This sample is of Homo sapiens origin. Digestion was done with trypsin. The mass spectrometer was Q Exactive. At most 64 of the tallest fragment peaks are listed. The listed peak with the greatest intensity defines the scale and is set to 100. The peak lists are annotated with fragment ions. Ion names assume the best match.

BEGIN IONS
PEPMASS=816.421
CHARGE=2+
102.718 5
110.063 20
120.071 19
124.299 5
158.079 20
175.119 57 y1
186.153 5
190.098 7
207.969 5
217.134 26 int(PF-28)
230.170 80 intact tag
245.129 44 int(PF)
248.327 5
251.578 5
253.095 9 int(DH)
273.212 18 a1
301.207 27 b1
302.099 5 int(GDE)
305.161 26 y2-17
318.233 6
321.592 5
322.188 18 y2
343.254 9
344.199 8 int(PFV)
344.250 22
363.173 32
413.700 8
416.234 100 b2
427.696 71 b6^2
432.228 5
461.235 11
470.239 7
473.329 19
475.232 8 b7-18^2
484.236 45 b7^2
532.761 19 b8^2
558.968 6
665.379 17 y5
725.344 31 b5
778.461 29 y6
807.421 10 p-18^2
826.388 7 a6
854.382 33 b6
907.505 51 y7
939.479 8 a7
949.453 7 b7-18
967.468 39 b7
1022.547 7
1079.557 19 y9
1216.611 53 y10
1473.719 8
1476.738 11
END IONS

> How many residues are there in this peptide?
Residue count: 12.

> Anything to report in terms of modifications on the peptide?
Yes. Modification entry: a TMT 6/10/11-plex tag on the N-terminus.

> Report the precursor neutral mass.
1630.827 Da. Working: subtract the proton mass 1.00728 from the m/z, then multiply by 2.

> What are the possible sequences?
1. [TMT6plex]-ADHGDELPFVFR, near certain

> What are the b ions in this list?
b1, b2, b5, b6, b7 and b8.